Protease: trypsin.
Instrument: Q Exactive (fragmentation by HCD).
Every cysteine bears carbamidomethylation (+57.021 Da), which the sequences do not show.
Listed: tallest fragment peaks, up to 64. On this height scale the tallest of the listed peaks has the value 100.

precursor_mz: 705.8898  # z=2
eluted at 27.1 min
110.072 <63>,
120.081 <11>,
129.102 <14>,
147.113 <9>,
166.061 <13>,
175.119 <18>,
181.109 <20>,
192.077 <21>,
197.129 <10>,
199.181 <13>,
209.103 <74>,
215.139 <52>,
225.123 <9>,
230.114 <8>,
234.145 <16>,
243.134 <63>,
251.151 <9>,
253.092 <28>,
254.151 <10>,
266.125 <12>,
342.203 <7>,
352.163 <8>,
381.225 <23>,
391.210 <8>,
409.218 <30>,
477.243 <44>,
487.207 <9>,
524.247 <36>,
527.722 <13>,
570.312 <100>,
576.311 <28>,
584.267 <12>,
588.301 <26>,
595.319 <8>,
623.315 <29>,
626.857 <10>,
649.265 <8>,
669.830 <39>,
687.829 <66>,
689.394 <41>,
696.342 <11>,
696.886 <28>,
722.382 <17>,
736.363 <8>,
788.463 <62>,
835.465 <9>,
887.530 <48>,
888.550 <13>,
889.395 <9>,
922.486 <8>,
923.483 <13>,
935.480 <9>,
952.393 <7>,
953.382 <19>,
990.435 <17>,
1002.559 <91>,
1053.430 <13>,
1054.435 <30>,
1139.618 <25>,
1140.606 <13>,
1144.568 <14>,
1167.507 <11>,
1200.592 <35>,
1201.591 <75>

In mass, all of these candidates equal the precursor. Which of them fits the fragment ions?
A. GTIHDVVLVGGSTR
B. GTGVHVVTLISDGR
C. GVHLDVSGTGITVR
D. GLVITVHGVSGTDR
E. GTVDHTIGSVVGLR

Best fit: A
Tally of matched b and y ions: 15 for A, 2 for B, 1 for C, 1 for D and 2 for E.

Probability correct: 0.99
Peak annotations: 110.072 [imm. H]; 175.119 [y1]; 197.129 [TI-H2O internal]; 215.139 [TI internal]; 251.151 [IH internal]; 253.092 [HD internal]; 254.151 [b3-H2O]; 352.163 [HDV internal]; 381.225 [a4]; 391.210 [b4-H2O]; 409.218 [b4]; 477.243 [y5]; 524.247 [b5]; 570.312 [y11(2+)]; 576.311 [y6]; 595.319 [a6]; 623.315 [b6]; 626.857 [y12(2+)]; 689.394 [y7]; 696.886 [precursor-H2O(2+)]; 722.382 [b7]; 788.463 [y8]; 835.465 [b8]; 887.530 [y9]; 1002.559 [y10]; 1139.618 [y11]